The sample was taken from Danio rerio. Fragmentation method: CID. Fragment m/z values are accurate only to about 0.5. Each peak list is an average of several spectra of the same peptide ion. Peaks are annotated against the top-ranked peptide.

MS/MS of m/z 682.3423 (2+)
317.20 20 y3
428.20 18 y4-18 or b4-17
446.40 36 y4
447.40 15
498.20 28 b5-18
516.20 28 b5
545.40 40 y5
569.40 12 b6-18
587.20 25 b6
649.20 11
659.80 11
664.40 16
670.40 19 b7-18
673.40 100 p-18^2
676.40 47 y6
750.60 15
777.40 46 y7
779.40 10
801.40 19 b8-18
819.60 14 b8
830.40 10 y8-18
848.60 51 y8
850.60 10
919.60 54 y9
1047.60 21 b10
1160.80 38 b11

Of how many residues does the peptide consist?
Number of residues: 13.

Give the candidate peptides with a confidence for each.
DSELAATMVELGK, very high, 99%

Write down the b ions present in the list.
b5, b6, b8, b10 and b11.